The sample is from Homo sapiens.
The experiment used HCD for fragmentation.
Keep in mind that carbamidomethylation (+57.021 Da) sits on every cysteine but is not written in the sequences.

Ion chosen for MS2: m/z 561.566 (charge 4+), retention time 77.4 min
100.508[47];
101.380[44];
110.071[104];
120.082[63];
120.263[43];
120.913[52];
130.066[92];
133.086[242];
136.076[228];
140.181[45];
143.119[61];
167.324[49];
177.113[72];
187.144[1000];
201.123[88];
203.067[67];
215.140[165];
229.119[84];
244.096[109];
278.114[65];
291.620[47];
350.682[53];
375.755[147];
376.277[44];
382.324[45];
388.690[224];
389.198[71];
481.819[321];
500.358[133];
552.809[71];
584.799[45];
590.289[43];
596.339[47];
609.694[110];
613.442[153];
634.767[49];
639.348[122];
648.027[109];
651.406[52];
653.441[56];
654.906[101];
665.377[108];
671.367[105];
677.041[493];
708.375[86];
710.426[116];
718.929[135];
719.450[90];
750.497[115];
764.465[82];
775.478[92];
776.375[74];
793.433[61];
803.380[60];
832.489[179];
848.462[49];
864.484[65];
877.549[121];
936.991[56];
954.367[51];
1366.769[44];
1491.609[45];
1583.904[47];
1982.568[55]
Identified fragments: y4 (500.358); y5 +L (613.442); y6 +H (750.497); y6++ (375.755); y11++ (654.906); y12++ +Q (718.929); y13++ +I (775.478); y14++ +N (832.489); y15+++ +Y (609.694); y16+++ +D (648.027); y17+++ +S (677.041); b2 +TL (215.140); y12-NH3++ (710.426); a2 (187.144); LS internal (201.123); SD internal (203.067); YN internal (278.114); Imm-H (110.071); Imm-Y (136.076)
Peptide: TLSDYNIQKESTLHLVLRL
Est. probability: 99%
Modifications: none; Formula: C100H167N27O31; Monoisotopic mass: 2242.2321 Da; Intensity explained: 51%; Bonds covered: 10 of 18